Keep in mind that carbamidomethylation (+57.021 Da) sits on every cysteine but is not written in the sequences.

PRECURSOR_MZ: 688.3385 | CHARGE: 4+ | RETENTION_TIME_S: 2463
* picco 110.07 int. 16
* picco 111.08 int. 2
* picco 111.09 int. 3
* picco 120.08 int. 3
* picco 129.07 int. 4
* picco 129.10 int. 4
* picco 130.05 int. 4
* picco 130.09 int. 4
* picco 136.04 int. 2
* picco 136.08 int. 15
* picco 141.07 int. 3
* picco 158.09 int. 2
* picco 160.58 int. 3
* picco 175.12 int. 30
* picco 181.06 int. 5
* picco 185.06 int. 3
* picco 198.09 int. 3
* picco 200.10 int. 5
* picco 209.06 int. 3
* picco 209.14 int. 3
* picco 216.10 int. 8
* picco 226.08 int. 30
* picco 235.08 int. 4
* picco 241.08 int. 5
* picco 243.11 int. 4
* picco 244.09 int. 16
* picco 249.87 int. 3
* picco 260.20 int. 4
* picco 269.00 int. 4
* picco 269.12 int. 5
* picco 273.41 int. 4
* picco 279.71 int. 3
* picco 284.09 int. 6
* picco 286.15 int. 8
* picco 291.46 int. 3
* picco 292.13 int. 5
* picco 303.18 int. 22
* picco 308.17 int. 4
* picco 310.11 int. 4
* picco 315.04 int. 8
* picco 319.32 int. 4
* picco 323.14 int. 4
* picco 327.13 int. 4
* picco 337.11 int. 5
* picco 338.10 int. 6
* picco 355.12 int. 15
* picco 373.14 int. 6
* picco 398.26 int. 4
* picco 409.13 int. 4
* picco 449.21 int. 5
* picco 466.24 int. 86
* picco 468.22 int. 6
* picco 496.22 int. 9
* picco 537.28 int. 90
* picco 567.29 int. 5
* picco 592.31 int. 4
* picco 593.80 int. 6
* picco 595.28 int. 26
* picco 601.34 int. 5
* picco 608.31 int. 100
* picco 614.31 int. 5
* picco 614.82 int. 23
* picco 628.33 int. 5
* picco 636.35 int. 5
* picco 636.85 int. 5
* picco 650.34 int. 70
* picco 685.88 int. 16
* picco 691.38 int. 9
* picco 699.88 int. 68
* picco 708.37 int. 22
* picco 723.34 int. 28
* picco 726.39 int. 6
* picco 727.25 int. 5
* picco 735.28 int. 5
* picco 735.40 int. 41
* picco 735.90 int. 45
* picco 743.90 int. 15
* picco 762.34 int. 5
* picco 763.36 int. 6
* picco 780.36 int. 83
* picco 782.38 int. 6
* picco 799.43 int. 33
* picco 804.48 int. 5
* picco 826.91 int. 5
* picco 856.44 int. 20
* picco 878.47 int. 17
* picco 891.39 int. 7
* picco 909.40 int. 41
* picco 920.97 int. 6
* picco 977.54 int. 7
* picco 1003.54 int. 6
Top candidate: GTEAHVLGLVNHAVAQNEEGDAAYQR with an M+1 precursor
Confidence: 90%
Calculated monoisotopic mass: 2748.3216 Da
Intensity explained: 81%
Bonds covered: 19 of 25
Organism: Homo sapiens
Neutral mass: 2749.325 Da (M+1 peak)
Peak annotations:
immonium H 110.07
immonium Y 136.08
b2-H2O 141.07
y1-NH3 158.09
y1 175.12
AQ internal 200.10
NE-CO internal 216.10
NE-H2O internal 226.08
NE internal 244.09
y2-NH3 286.15
YQ internal 292.13
y2 303.18
AHV internal 308.17
NHA internal 323.14
NEE-H2O internal 355.12
NEE internal 373.14
y3-NH3 449.21
y3 466.24
a5 468.22
b5 496.22
y4 537.28
a6 567.29
b6 595.28
y5 608.31
b18^3 614.31
b12^2 614.82
b13^2 650.34
b14^2 699.88
b7 708.37
y6 723.34
b15-H2O^2 726.39
b15^2 735.40
b15^2 isotope 735.90
y7 780.36
b16^2 799.43
b17^2 856.44
b9 878.47
y8-H2O 891.39
y8 909.40
b18^2 920.97
b10 977.54

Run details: Sample organism: Homo sapiens. The data were collected using HCD fragmentation.